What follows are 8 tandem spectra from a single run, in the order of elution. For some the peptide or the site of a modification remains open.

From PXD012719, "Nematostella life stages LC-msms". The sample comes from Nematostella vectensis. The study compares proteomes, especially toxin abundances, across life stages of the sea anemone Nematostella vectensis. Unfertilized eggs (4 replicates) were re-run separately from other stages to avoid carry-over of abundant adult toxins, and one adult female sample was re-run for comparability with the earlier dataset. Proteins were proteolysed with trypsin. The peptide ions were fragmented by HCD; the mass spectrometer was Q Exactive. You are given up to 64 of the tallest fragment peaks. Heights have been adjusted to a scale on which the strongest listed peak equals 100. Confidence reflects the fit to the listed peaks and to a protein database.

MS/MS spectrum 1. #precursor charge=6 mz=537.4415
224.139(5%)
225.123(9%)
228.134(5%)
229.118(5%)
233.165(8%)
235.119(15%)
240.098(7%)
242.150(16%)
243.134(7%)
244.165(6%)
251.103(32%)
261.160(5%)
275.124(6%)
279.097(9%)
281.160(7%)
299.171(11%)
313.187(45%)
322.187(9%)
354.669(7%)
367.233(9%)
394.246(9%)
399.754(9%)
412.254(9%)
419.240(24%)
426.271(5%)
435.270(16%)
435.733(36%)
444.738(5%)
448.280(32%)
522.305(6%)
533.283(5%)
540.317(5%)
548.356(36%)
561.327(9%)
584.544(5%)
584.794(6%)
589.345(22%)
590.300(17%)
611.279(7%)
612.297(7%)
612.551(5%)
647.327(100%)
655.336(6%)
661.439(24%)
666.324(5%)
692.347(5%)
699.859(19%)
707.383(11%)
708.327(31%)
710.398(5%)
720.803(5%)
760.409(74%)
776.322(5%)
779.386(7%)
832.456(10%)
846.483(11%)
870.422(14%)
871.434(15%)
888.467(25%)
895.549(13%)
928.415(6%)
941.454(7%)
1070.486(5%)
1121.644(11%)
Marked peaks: 322.187 is y2; 435.270 is y3; 548.356 is y4; 661.439 is y5; 399.754 is y6++; 895.549 is y7; 448.280 is y7++; 1121.644 is y9; 561.327 is y9++; 655.336 is y15+++; 242.150 is b2; 299.171 is b3; 412.254 is b4; 540.317 is b5; 224.139 is b2-H2O; 225.123 is b2-NH3; 281.160 is b3-H2O; 394.246 is b4-H2O; 522.305 is b5-H2O
Best candidate: QIGIQQSQGWQHYMHHHPEPHIILFR as its M+2 isotope, probability 0.90

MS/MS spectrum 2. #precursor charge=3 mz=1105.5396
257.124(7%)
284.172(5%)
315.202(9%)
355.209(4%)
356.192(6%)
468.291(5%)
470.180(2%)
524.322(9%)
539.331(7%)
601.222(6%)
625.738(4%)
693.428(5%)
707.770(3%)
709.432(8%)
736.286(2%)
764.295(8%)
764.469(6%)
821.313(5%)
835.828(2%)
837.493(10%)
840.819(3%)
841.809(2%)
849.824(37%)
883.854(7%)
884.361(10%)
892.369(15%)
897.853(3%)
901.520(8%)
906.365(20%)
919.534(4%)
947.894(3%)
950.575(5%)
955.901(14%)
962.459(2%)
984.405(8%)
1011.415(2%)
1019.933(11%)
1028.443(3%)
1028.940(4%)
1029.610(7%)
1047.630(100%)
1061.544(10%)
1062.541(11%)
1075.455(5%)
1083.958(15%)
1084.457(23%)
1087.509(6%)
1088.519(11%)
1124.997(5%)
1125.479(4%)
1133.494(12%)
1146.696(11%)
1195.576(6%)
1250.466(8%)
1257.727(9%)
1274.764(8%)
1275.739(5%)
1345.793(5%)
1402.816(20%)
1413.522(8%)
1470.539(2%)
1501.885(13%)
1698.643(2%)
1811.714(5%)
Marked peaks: 284.172 is y2; 355.209 is y3; 468.291 is y4; 539.331 is y5; 709.432 is y7; 837.493 is y9; 950.575 is y10; 1047.630 is y11; 524.322 is y11++; 1146.696 is y12; 1274.764 is y13; 1345.793 is y14; 1402.816 is y15; 1501.885 is y16; 470.180 is b5; 601.222 is b6; 821.313 is b8; 1250.466 is b11; 625.738 is b11++; 1413.522 is b12; 1470.539 is b13; 1698.643 is b16; 849.824 is b16++; 1811.714 is b17; 906.365 is b17++; 955.901 is b18++; 984.405 is b19++; 1019.933 is b20++; 1083.958 is b21++; 1133.494 is b22++; 1257.727 is y13-NH3; 840.819 is b16-H2O++; 897.853 is b17-NH3++; 1011.415 is b20-NH3++; 1075.455 is b21-NH3++; 257.124 is internal-GAQ; 356.192 is internal-VGAQ; 1084.457 is b21++ iso1
Best candidate: GGSMHMYGHEYYGGNGIVGAQVPLGAGIALAHK as its M+2 isotope, probability 0.99

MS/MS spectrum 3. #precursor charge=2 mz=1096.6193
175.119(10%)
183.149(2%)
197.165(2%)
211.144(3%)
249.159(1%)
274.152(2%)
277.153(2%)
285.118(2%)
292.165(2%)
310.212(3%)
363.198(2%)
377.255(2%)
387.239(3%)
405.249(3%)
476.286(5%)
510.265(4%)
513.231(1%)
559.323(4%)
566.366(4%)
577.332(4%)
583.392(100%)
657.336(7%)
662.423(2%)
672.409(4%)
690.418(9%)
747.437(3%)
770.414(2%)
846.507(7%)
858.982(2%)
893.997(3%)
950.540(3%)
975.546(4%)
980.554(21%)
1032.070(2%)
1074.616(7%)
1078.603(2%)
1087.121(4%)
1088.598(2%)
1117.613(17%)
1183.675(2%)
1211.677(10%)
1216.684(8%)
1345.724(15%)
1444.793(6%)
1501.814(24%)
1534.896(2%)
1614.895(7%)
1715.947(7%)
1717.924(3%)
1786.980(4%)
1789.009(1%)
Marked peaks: 175.119 is y1; 363.198 is y3; 510.265 is y4; 657.336 is y5; 770.414 is y6; 980.554 is y8; 1117.613 is y9; 1216.684 is y10; 1345.724 is y11; 1444.793 is y12; 1501.814 is y13; 1614.895 is y14; 1715.947 is y15; 1786.980 is y16; 893.997 is y16++; 950.540 is y17++; 1032.070 is y18++; 292.165 is b2; 405.249 is b3; 476.286 is b4; 577.332 is b5; 690.418 is b6; 747.437 is b7; 846.507 is b8; 975.546 is b9; 1074.616 is b10; 1211.677 is b11; 1534.896 is b14; 274.152 is b2-H2O; 387.239 is b3-H2O; 559.323 is b5-H2O; 672.409 is b6-H2O; 377.255 is a3; 662.423 is a6; 1183.675 is a11; 183.149 is internal-PL-CO; 211.144 is internal-PL; 249.159 is internal-YI-CO; 277.153 is internal-YI
Best candidate: KYIATLGVEVHPLIFFTSR as its M+1 isotope, probability 0.99

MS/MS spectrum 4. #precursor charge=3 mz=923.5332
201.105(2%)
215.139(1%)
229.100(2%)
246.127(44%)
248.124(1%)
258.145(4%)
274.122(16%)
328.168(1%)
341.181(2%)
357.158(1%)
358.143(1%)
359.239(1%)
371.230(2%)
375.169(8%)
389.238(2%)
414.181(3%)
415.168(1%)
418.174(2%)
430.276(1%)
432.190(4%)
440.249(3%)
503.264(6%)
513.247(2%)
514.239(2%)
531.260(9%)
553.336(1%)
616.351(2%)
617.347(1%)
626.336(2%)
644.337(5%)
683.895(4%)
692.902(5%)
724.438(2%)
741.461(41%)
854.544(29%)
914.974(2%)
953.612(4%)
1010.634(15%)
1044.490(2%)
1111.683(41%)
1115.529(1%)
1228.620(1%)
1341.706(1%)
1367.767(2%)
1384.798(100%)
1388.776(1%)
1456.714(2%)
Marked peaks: nothing assigned
Best candidate: none found

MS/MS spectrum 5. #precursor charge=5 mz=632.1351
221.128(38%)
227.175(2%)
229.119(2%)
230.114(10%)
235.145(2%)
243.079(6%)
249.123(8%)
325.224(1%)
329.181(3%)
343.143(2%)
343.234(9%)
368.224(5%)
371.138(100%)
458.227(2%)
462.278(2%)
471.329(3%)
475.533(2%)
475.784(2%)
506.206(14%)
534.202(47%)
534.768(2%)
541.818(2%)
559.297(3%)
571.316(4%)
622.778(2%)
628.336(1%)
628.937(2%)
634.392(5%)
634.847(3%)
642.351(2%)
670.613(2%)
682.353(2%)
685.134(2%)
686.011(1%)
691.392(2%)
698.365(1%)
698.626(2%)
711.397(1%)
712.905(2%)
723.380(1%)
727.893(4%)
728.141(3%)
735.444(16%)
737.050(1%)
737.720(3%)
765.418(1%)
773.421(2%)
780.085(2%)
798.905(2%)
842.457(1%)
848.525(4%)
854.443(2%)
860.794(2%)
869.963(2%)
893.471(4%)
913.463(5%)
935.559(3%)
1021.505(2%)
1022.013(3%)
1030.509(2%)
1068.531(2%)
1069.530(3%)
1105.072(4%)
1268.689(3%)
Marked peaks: 343.234 is y3; 471.329 is y4; 634.392 is y5; 735.444 is y6; 368.224 is y6++; 848.525 is y7; 935.559 is y8; 541.818 is y9++; 1268.689 is y11; 634.847 is y11++; 691.392 is y12++; 869.963 is y15++; 1105.072 is y19++; 737.050 is y19+++; 249.123 is b2; 325.224 is y3-H2O; 221.128 is a2; 628.336 is precursor-H2O^5; 329.181 is internal-TQV; 458.227 is internal-TQVE
Best candidate: TFTQVEIKPEMIGHYLGEFSITYKPVK as its M+1 isotope, probability 0.98

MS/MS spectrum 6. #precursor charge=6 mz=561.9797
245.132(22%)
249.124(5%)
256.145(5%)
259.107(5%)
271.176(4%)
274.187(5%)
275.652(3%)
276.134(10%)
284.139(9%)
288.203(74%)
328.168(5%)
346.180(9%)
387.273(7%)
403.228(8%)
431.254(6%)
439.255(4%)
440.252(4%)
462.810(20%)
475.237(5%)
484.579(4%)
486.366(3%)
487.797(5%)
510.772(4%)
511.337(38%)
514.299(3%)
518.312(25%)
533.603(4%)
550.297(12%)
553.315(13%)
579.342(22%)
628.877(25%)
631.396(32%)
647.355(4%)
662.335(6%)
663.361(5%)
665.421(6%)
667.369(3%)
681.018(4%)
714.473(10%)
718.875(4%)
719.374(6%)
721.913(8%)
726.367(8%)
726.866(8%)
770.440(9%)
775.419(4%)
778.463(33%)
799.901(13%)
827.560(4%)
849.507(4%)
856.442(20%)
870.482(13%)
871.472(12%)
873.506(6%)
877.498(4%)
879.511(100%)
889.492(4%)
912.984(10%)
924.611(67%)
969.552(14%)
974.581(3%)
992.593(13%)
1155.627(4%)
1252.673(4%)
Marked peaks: 288.203 is y2; 403.228 is y3; 550.297 is y4; 275.652 is y4++; 873.506 is y7; 579.342 is y9++; 628.877 is y10++; 721.913 is y11++; 770.440 is y12++; 276.134 is b2; 871.472 is b8; 726.367 is b14++; 484.579 is b14+++; 799.901 is b15++; 533.603 is b15+++; 856.442 is b16++; 912.984 is b17++; 271.176 is y2-NH3; 259.107 is b2-NH3; 440.252 is internal-VKPD; 667.369 is internal-PWVQR; 726.866 is b14++ iso1
Best candidate: FQGVKPDVVGEGTHFLIPWVQRPIIFDIR as its M+3 isotope, probability 0.90

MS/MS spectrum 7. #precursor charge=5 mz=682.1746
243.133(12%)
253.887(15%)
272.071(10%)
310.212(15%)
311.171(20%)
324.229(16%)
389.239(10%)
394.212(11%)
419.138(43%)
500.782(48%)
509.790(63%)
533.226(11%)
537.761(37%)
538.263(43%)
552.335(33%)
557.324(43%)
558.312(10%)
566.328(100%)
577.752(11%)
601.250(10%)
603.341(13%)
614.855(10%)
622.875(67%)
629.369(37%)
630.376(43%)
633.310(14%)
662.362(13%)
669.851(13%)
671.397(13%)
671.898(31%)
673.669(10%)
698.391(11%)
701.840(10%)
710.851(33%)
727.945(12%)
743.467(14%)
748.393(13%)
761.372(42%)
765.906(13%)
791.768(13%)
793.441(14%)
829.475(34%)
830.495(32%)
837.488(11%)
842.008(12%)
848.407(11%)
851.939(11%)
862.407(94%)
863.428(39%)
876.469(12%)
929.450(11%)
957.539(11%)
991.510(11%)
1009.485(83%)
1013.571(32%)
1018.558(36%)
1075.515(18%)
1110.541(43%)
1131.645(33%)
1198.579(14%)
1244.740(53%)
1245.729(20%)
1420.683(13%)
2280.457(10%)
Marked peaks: 389.239 is y3; 633.310 is y5; 761.372 is y6; 862.407 is y7; 1009.485 is y8; 1110.541 is y9; 1420.683 is y12; 710.851 is y12++; 310.212 is b3; 1018.558 is b11; 509.790 is b11++; 1131.645 is b12; 566.328 is b12++; 1244.740 is b13; 622.875 is b13++; 671.397 is b14++; 727.945 is b15++; 701.840 is y12-H2O++; 500.782 is b11-H2O++; 557.324 is b12-H2O++; 243.133 is internal-EL; 311.171 is internal-PNV; 324.229 is internal-ILP; 671.898 is b14++ iso1
Best candidate: IPVIGGHSGVTILPLLSQTTPNVTFTQDELEK as its M+2 isotope, probability 0.90

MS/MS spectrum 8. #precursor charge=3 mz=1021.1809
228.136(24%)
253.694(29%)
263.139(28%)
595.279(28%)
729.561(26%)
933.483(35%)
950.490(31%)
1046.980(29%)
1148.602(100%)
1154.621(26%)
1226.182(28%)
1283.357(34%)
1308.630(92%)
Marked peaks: 595.279 is y5; 950.490 is y8; 1148.602 is y10; 1308.630 is y11; 263.139 is b2; 933.483 is y8-NH3
Best candidate: YVVLFFYPLDFTFVC[Carbamidomethyl]PTEIIAFSDR as its M+2 isotope, probability 0.60; else something else, probability 0.40